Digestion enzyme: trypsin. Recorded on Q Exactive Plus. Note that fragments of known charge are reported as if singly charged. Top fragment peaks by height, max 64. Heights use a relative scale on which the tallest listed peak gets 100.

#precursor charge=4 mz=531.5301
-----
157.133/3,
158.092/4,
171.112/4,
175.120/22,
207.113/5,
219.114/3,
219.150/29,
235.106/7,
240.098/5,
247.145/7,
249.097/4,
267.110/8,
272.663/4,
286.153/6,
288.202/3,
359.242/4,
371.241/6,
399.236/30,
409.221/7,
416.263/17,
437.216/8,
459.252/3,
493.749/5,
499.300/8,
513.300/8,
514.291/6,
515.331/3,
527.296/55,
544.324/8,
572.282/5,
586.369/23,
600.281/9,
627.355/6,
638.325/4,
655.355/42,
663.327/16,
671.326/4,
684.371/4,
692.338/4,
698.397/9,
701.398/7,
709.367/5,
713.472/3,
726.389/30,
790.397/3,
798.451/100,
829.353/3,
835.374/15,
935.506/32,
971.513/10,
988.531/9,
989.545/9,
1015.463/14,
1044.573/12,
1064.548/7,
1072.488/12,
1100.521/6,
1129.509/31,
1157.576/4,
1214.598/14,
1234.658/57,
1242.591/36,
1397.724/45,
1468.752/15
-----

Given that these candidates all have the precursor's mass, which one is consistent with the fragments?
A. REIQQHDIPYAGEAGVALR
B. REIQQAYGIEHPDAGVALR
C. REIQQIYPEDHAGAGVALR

Answer B: REIQQAYGIEHPDAGVALR. Matched b and y ions stand at 10 for A, 18 for B and 11 for C.

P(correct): 98%
Fragment assignments: y1-NH3 158.092, GI internal 171.112, y1 175.120, AY-CO internal 207.113, AY internal 235.106, EH-H2O internal 249.097, EH internal 267.110, b2 286.153, y2 288.202, y3 359.242, a3 371.241, b3 399.236, GIEH internal 437.216, y9-H2O++ 459.252, a4 499.300, y5 515.331, b4 527.296, y6 586.369, a5 627.355, b5-NH3 638.325, b5 655.355, b11++ 663.327, y7-NH3 684.371, a6 698.397, y7 701.398, b6-NH3 709.367, b6 726.389, y15-NH3++ 790.397, y8 798.451, y9 935.506, y10 1064.548, y12 1234.658, y13 1397.724, y14 1468.752